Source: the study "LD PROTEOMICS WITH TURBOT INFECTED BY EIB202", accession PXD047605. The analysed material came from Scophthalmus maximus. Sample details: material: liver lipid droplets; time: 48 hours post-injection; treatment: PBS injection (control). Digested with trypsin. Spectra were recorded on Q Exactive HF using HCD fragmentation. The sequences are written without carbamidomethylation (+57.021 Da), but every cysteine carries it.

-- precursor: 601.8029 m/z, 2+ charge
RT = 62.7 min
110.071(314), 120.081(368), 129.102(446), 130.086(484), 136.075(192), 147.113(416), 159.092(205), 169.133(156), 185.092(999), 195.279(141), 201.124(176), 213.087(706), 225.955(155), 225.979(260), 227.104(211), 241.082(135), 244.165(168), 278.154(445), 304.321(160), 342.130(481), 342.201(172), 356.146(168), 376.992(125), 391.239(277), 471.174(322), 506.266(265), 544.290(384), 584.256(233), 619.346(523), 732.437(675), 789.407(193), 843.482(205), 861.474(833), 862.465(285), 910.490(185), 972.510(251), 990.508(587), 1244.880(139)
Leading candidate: DPEELLDIMK (confident)
PTMs: none; Formula: C52H87N11O19S; Theoretical neutral mass: 1201.5900 Da; Backbone bonds with an ion: 9 of 9; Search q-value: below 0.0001; Observed mass: 1201.591 Da
Peaks accounted for: 129.102 y1-H2O, 130.086 y1-NH3, 147.113 y1, 185.092 a2, 213.087 b2, 227.104 int. PE, 278.154 y2, 342.130 b3, 342.201 int. LLD, 356.146 int. PEE, 391.239 y3, 471.174 b4, 506.266 y4, 544.290 y9(2+), 584.256 b5, 619.346 y5, 732.437 y6, 861.474 y7, 972.510 y8-H2O, 990.508 y8